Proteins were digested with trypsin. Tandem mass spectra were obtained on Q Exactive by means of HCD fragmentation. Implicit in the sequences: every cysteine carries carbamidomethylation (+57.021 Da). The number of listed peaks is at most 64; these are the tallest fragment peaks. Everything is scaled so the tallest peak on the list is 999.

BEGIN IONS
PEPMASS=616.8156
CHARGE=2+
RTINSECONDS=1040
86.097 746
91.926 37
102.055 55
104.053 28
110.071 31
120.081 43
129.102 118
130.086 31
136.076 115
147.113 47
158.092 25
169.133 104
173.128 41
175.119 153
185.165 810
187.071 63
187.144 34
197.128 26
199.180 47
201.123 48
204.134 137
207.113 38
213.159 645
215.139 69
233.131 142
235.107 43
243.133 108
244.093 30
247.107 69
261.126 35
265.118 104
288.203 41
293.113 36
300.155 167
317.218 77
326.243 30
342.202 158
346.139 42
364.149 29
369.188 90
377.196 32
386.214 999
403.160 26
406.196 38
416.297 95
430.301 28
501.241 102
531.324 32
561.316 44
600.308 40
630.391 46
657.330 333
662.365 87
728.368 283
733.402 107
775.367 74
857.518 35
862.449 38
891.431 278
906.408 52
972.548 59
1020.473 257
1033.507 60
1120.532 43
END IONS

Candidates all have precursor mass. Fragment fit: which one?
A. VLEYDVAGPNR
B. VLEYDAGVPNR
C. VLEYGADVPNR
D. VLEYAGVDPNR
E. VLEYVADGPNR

VLEYAGVDPNR, labeled D.

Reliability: 0.99
Fragment ions: 86.097: imm. L/I | 102.055: imm. E | 136.076: imm. Y | 158.092: y_1-NH3 | 175.119: y_1 | 185.165: a_2 | 207.113: internal YA-CO | 213.159: b_2 | 215.139: internal LE-CO | 235.107: internal YA | 243.133: internal LE | 265.118: internal EY-CO | 293.113: internal EY | 342.202: b_3 | 346.139: internal EYA-H2O | 364.149: internal EYA | 369.188: y_3-NH3 | 386.214: y_3 | 406.196: internal LEY | 501.241: y_4 | 600.308: y_5 | 657.330: y_6 | 728.368: y_7 | 891.431: y_8 | 1020.473: y_9